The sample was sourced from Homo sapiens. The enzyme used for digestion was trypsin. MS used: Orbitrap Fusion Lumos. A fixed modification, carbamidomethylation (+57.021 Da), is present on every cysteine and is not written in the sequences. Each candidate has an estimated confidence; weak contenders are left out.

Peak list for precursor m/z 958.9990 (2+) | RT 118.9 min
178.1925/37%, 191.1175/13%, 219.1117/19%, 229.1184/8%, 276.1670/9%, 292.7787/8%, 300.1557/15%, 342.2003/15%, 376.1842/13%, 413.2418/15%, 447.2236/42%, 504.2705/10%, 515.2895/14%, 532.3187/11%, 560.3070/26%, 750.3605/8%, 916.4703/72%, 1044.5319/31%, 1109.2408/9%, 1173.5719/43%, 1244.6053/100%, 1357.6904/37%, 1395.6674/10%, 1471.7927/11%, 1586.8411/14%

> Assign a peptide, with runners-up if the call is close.
FAIDLIAEQPVSEVETR (confidence 99%)

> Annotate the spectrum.
276.1670: y2+; 504.2705: y4+; 916.4703: y8+; 1044.5319: y9+; 1173.5719: y10+; 1244.6053: y11+; 1357.6904: y12+; 219.1117: b2+; 447.2236: b4+; 560.3070: b5+; 191.1175: a2+; 229.1184: ID internal; 300.1557: AID internal; 342.2003: IDL internal

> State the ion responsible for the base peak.
The ion at m/z 1244.6053 is y11+, corresponding to the last 11 residues (AEQPVSEVETR), charge 1+.